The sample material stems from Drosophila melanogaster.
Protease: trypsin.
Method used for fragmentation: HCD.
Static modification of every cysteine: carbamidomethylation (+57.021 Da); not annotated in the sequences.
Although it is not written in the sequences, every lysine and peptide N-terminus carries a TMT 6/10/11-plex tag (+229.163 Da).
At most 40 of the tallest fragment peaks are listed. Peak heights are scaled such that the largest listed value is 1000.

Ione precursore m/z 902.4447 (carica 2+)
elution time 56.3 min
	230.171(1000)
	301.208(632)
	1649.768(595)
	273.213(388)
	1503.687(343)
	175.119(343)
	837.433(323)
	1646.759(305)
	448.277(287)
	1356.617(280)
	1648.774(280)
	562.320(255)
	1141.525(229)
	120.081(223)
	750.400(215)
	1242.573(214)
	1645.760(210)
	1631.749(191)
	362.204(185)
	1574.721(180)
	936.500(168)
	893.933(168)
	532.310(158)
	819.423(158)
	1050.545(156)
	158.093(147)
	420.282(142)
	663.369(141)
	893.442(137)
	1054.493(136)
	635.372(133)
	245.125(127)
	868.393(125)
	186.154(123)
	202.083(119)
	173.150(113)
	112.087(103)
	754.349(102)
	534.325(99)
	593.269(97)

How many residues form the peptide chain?
15 amino acid residues.

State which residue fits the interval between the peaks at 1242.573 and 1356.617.
With a residue mass of 114.043, asparagine (N) matches the gap of 114.044.

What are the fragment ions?
y1 175.119
y7 754.349
y8 868.393
y10 1054.493
y11 1141.525
y12 1242.573
y13 1356.617
y14 1503.687
b1 301.208
b2 448.277
b3 562.320
b4 663.369
b5 750.400
b6 837.433
b7 936.500
b8 1050.545
y1-NH3 158.093
y2-NH3 245.125
y5-NH3 593.269
b6-H2O 819.423
a1 273.213
a2 420.282
a3 534.325
a4 635.372
parent-H2O(2+) 893.442
parent-NH3(2+) 893.933
internal NS 202.083
imm R-NH3 112.087
imm F 120.081
cleaved tag 230.171

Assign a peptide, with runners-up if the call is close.
AFNTSSVNSGNSFSR [very strong]

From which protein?
Lamin-B receptor (LBR, Q8MLV1), residues 170 to 184.

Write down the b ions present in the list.
b1, b2, b3, b4, b5, b6, b7 and b8.